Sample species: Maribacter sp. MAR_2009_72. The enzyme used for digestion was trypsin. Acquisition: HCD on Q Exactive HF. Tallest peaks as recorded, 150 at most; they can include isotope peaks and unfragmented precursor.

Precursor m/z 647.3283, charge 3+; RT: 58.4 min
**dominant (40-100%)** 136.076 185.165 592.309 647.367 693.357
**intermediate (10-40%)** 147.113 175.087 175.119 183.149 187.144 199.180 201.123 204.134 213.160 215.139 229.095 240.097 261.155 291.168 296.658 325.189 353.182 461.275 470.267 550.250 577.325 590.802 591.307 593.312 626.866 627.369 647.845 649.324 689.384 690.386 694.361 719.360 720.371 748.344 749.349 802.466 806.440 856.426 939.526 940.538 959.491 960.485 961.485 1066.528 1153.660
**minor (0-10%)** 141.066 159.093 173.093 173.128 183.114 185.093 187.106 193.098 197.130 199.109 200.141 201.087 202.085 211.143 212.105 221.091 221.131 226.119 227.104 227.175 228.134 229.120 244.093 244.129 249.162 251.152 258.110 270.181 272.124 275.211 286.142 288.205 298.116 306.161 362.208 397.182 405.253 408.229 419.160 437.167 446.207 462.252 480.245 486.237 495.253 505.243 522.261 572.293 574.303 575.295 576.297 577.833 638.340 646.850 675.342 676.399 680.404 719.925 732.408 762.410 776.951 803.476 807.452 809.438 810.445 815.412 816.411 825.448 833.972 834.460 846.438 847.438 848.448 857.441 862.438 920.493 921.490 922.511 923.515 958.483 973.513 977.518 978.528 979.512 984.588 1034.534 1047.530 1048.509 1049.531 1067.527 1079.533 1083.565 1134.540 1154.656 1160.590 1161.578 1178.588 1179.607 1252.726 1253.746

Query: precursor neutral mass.
The expression (m/z − 1.00728) × 3 evaluates to 1938.963 Da.

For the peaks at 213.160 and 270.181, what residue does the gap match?
They sit 57.021 apart, and that matches glycine (G) (residue mass 57.021).

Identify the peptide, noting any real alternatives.
VLGYTDIGSGGNLTPSFNK
Confidence: firm

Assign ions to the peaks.
m/z 136.076: Imm-Y
m/z 147.113: y1
m/z 185.165: a2
m/z 213.160: b2
m/z 229.095: int. GGN
m/z 244.129: y2-NH3
m/z 261.155: y2
m/z 270.181: b3
m/z 286.142: int. DIG
m/z 296.658: y5++
m/z 408.229: y3
m/z 437.167: int. GYTD
m/z 446.207: int. PSFN
m/z 480.245: y9-H2O++
m/z 495.253: y4
m/z 574.303: y5-H2O
m/z 592.309: y5
m/z 593.312: y5 13C
m/z 649.324: b6
m/z 675.342: y6-H2O
m/z 693.357: y6
m/z 694.361: y6 13C
m/z 762.410: b7
m/z 806.440: y7
m/z 920.493: y8
m/z 921.490: y8 13C
m/z 959.491: y9-H2O
m/z 977.518: y9
m/z 978.528: y9 13C
m/z 1034.534: y10
m/z 1134.540: b12
m/z 1178.588: y12

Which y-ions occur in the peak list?
y1, y2, y3, y4, y5, y6, y7, y8, y9, y10 and y12.

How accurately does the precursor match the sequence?
The theoretical m/z is 647.3302, which gives an error of -2.9 ppm.